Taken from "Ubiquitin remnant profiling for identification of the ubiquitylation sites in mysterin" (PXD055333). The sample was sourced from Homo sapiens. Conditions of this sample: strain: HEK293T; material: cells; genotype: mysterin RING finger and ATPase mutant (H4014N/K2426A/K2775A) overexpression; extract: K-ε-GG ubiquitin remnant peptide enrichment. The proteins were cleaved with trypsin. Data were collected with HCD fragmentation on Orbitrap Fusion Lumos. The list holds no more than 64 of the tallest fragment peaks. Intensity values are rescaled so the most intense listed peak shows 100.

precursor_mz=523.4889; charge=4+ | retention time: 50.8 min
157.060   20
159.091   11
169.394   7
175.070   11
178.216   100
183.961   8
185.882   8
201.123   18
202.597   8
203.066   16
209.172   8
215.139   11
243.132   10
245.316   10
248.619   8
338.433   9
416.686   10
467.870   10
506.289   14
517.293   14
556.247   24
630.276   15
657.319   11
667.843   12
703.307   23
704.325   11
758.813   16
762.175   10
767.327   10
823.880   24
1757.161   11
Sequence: SDLELQFK(gg)C(cam)YHHEDR
Certainty: 0.90
Modifications: a diglycine remnant of ubiquitin on K8 and carbamidomethylation on C9 | Chemical formula: C89H131N27O30S | Calculated monoisotopic mass: 2089.9276 Da | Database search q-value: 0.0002 | From protein: Zinc finger MIZ domain-containing protein 1 (ZMIZ1, Q9ULJ6) | Protein positions: 604-618 | Taxon: Homo sapiens
Annotation:
157.060   20 none
159.091   11 none
169.394   7 none
175.070   11 a(2)
178.216   100 none
183.961   8 none
185.882   8 none
201.123   18 none
202.597   8 none
203.066   16 b(2)
209.172   8 none
215.139   11 none
243.132   10 none
245.316   10 none
248.619   8 none
338.433   9 none
416.686   10 none
467.870   10 none
506.289   14 none
517.293   14 none
556.247   24 y(4)
630.276   15 none
657.319   11 none
667.843   12 none
703.307   23 y(9)²⁺
704.325   11 none
758.813   16 y(10)-NH3²⁺
762.175   10 none
767.327   10 y(10)²⁺
823.880   24 y(11)²⁺
1757.161   11 none